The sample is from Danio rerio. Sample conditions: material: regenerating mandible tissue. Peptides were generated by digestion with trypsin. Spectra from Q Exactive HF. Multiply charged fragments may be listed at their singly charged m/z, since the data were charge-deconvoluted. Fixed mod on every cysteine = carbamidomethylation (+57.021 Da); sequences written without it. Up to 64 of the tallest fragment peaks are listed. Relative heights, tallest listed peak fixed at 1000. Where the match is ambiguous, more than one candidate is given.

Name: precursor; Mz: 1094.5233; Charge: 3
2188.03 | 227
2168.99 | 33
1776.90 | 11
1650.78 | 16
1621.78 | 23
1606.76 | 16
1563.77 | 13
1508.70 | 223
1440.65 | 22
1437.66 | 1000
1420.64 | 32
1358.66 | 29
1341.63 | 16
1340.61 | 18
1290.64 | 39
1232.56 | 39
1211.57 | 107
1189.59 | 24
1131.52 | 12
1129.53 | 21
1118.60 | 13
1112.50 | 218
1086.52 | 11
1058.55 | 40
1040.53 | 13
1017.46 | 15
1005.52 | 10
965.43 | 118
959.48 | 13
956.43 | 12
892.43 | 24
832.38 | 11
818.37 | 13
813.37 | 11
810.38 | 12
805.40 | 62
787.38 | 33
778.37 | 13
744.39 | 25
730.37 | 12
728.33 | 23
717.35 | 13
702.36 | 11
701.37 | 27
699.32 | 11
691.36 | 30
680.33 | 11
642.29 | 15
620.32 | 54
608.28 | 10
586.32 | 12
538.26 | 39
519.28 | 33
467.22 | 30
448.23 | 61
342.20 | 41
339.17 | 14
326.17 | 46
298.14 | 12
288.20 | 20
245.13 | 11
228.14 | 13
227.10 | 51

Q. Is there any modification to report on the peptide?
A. No, none to report.

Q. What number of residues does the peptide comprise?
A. A total of 30 residues.

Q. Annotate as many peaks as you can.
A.
288.20: y2 +LR
448.23: y3 +C
519.28: y4 +A
620.32: y5 +T
691.36: y6 +A
805.40: y7 +N
965.43: y8 +C
1112.50: y9 +F
1211.57: y10 +V
1340.61: y11 +E
1437.66: y12 +P
1508.70: y13 +A
1621.78: y14 +L
342.20: b3 +VIE
586.32: b5 +PF
744.39: b7 +SA
959.48: b9 +NT
1058.55: b10 +V
1358.66: b13 +DNA
1420.64: y12-NH3
1040.53: b10-H2O
1341.63: b13-NH3
227.10: int(EP)
245.13: int(PF)
298.14: int(APE)
326.17: int(PEV)

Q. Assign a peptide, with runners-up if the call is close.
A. {"VIEPFSANTVDNANTSLAPEVFCNATACLR": "confident"}

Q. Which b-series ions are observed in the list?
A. b3, b5, b7, b9, b10 and b13.